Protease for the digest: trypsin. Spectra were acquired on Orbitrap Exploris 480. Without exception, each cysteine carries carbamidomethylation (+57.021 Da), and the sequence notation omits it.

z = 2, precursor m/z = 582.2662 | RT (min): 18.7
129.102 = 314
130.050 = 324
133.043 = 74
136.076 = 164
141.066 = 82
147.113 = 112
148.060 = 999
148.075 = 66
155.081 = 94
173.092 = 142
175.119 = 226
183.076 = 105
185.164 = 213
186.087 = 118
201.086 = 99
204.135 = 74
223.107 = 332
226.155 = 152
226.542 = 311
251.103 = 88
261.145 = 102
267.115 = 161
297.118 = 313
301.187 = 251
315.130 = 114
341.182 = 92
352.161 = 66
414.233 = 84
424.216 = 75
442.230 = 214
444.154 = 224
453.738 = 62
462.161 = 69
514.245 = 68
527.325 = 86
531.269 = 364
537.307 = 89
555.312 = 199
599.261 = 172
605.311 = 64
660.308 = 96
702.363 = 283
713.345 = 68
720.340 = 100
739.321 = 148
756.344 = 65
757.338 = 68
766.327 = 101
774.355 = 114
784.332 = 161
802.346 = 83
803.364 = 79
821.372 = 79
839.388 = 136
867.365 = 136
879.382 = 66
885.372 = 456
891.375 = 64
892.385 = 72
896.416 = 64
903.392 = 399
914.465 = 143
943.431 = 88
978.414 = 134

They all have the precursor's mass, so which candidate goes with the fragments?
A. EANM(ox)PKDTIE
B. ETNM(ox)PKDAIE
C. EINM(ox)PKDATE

EANM(ox)PKDTIE, labeled A. The matched b and y ions number 9 for A, 3 for B and 2 for C.

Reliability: 99%
Annotation: 148.060 = y1, 261.145 = y2, 605.311 = y5, 702.363 = y6, 201.086 = b2, 315.130 = b3, 462.161 = b4, 802.346 = b7, 903.392 = b8, 130.050 = y1-H2O, 183.076 = b2-H2O, 297.118 = b3-H2O, 444.154 = b4-H2O, 784.332 = b7-H2O, 839.388 = b8-CH4SO, 885.372 = b8-H2O, 173.092 = a2, 341.182 = internal-PKD, 442.230 = internal-PKDT, 555.312 = internal-PKDTI